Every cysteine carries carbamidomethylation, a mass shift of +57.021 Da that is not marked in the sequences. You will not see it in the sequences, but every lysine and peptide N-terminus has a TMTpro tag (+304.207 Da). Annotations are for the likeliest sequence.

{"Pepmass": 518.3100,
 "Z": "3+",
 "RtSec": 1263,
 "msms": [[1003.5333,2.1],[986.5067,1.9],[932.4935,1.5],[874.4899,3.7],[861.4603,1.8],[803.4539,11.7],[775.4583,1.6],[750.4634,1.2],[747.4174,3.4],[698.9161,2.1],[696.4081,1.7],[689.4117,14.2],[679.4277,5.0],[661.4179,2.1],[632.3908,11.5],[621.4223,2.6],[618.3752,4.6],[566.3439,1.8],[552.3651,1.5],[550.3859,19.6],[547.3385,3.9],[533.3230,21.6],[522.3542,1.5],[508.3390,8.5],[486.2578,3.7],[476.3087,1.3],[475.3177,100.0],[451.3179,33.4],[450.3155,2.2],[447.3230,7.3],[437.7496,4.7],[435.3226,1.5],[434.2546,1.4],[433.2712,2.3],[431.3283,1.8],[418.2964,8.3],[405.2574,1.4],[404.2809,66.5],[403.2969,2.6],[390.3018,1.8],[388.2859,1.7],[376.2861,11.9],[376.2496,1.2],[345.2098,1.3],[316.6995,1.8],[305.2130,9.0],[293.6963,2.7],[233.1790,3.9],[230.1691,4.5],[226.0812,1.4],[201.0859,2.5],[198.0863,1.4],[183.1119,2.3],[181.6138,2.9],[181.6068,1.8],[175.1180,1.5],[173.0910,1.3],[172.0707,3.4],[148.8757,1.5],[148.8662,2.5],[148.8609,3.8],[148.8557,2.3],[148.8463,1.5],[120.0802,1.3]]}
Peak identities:
y1 451.3179
y2 550.3859
y3 679.4277
y4 750.4634
b1 418.2964
b2 533.3230
b3 632.3908
b4 689.4117
b5 803.4539
b6 874.4899
b7 1003.5333
y3-H2O 661.4179
b7-NH3 986.5067
a1 390.3018
a5 775.4583
intact tag 305.2130
Sequence: LDVGNAEVK (0.99)
Intensity explained: 34%
Bonds covered: 8 of 8
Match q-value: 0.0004
Protein: B-cell receptor-associated protein 31 (BCAP31, P51572)
Protein positions: 168-176
Residues whose order the peaks leave open: none

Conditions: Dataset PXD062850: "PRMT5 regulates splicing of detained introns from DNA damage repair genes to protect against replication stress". This sample is of Homo sapiens origin. The proteins underwent trypsin digestion. MS/MS on Orbitrap Eclipse, fragmentation by HCD.